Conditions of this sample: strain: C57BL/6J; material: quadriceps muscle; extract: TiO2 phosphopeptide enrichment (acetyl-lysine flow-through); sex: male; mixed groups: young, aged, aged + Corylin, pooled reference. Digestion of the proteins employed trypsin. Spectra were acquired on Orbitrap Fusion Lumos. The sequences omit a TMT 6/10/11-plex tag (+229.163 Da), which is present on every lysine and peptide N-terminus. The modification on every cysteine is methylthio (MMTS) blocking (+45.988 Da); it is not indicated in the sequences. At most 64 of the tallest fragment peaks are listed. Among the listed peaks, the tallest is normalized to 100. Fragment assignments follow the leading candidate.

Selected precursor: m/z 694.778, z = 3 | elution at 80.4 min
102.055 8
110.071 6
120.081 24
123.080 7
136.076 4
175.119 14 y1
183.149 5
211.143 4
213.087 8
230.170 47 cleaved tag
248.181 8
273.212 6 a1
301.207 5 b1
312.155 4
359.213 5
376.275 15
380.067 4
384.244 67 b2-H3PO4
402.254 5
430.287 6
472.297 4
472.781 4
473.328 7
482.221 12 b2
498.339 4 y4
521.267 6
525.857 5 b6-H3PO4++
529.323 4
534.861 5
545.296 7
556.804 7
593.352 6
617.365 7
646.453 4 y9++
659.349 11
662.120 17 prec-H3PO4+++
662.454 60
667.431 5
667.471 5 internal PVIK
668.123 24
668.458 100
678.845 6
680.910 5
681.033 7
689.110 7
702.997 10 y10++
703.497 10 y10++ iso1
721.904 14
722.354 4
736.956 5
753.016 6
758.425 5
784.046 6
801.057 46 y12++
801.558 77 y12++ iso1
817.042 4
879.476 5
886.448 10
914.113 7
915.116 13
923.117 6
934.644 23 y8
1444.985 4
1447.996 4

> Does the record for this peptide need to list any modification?
Yes. To be listed: phosphorylation on T2.

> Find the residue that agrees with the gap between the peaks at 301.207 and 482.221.
The gap is 181.014, which matches threonine (T) with phosphorylation, residue mass 181.014.

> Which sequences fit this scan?
AT(+79.97)PVIKPIILPLLR
Estimated confidence: almost certain, 99%
Close rivals: n/a

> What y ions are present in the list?
y1, y4, y8, y9, y10 and y12.

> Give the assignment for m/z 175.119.
That's y1 at m/z 175.119, in other words the last residue (R), charge 1+.

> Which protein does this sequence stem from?
Cardiac-enriched FHL2-interacting protein (CEFIP, D3Z1D3), residues 860 to 873.

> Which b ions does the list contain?
b1 and b2.